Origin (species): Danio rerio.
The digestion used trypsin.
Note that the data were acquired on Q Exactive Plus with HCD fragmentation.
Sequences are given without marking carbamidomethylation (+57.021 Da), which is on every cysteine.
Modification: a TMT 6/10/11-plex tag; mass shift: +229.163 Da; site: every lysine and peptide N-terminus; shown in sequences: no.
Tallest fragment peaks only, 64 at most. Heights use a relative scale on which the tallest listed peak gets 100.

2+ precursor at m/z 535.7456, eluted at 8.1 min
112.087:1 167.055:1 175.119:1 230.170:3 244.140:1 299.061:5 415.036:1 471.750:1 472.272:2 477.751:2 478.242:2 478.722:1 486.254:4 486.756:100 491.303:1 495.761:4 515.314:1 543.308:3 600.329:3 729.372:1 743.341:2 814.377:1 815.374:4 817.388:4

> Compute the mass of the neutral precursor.
First m/z − 1.00728, then × 2: 1069.477 Da.

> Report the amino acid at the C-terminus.
R, arginine.

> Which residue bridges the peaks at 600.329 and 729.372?
The peaks are 129.043 apart, matching glutamate (E) with residue mass 129.043.

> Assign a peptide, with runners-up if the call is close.
  GGAGAGES(+79.97)R 99%

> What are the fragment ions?
imm R-NH3 112.087 | y1 175.119 | intact tag 230.170 | y2-H3PO4 244.140 | b4 472.272 | p-H3PO4 2+ 486.756 | a5 515.314 | b5 543.308 | b6 600.329 | b7 729.372

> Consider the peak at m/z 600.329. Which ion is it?
The signal at m/z 600.329 corresponds to b6, namely the first 6 residues (GGAGAG), charge 1+.

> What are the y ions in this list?
y1.

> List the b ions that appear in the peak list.
b4, b5, b6 and b7.